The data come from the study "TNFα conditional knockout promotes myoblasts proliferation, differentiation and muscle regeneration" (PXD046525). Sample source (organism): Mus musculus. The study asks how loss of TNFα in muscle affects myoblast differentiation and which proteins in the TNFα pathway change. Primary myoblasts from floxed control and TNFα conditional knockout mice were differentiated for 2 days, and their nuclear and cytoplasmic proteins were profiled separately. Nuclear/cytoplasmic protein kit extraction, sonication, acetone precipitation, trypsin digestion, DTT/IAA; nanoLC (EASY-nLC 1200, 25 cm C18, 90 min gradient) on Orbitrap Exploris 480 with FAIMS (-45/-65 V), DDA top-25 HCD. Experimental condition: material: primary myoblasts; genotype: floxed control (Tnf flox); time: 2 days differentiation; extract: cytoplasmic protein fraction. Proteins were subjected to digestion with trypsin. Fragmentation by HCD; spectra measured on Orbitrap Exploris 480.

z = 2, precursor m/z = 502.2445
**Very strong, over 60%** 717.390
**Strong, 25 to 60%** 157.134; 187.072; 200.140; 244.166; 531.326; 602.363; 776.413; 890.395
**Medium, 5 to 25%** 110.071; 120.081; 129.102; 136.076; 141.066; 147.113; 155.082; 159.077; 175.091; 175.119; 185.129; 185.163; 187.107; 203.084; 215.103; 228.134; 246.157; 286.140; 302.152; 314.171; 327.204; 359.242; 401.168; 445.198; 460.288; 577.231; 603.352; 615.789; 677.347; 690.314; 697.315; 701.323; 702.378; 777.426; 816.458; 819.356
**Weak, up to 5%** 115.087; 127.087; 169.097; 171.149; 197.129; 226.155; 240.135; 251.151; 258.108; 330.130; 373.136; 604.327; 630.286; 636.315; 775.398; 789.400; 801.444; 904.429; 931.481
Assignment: IAELCDDPK
ID confidence: confident
Modifications: none
Molecular formula: C42H70N10O16S
Calculated mass: 1002.4692 Da
Error: +5.2 ppm
Share of listed intensity explained: 22%
Backbone bonds with an ion: 6 of 8
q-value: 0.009
Species: Mus musculus
Measured neutral mass: 1002.474 Da
Peak assignments: 129.10: y1-H2O+ | 147.11: y1+ | 157.13: a2+ | 185.13: b2+ | 226.16: y2-H2O+ | 244.17: y2+ | 314.17: b3+ | 577.23: y5+ | 690.31: y6+ | 819.36: y7+ | 890.40: y8+